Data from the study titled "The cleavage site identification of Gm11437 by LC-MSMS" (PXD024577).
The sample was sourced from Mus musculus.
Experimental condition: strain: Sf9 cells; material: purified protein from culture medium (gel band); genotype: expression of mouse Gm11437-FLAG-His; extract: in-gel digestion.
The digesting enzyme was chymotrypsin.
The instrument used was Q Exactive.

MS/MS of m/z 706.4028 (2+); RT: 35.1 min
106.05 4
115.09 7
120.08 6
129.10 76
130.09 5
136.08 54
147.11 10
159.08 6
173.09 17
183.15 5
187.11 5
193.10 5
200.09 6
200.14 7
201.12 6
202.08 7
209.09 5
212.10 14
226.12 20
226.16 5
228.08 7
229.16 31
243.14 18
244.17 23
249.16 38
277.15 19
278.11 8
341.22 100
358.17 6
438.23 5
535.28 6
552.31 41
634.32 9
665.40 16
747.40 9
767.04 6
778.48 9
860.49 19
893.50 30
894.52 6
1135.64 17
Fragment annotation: 147.11: y(1) | 244.17: y(2) | 341.22: y(3) | 552.31: y(5) | 665.40: y(6) | 778.48: y(7) | 893.50: y(8) | 1135.64: y(10) | 277.15: b(2) | 634.32: b(5) | 747.40: b(6) | 860.49: b(7) | 129.10: y(1)-H2O | 130.09: y(1)-NH3 | 226.16: y(2)-H2O | 438.23: y(4)-NH3 | 535.28: y(5)-NH3 | 249.16: a(2) | 212.10: internal PN | 243.14: internal NK | 278.11: internal YN | 358.17: internal NKD | 136.08: immonium Y
First choice: IYNKDLLPNPPK [high]
Mods: none | Molecular formula: C66H106N16O18 | Monoisotopic mass: 1410.7871 Da | Bond coverage: 8 of 11 | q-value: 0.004 | Source protein: Maltose/maltodextrin-binding periplasmic protein (malE, P0AEX9) | Position in protein: 142-153 | Neutral mass: 1410.791 Da | Specificity: one end was not made by the enzyme | Residues the ladder does not order: I1-Y2, N3-K4, P8-N9